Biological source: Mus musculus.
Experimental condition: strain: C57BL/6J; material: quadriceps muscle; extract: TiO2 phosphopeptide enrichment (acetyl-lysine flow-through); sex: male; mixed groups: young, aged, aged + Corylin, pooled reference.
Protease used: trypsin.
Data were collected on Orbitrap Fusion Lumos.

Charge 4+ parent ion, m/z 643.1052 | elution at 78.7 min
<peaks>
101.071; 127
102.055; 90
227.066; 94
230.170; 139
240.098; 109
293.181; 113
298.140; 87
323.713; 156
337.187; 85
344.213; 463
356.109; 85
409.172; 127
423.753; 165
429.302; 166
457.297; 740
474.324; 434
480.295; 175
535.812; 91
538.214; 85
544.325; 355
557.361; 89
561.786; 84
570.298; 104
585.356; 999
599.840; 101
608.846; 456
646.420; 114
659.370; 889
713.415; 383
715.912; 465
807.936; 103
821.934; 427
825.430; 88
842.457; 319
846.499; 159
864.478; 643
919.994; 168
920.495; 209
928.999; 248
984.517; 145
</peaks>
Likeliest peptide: (tmt)-NLQQEIS(-h2o)DLTEQIAEGGK(tmt)R (0.75); or (tmt)-NLQQEISD(-h2o)LTEQIAEGGK(tmt)R (0.15)
Precursor neutral mass: 2568.392 Da
Marked peaks (top candidate): y4+ at 646.420 | y4++ at 323.713 | y6+ +AE at 846.499 | y6++ at 423.753 | y7++ +I at 480.295 | y8++ +Q at 544.325 | y9++ +E at 608.846 | y10++ +T at 659.370 | y11++ +L at 715.912 | y13++ +S(-h2o)D at 807.936 | y14++ +I at 864.478 | y15++ +E at 928.999 | b1+ +(tmt)-N at 344.213 | b2+ +L at 457.297 | b3+ +Q at 585.356 | b4+ +Q at 713.415 | b5+ +E at 842.457 | y8-NH3++ at 535.812 | y9-H2O++ at 599.840 | y15-H2O++ at 919.994 | y15-NH3++ at 920.495 | y16-NH3++ at 984.517 | b5-NH3+ at 825.430 | a2+ at 429.302 | a3+ at 557.361 | int(IS(-h2o)D) at 298.140 | immonium Q at 101.071 | immonium E at 102.055 | tag ion at 230.170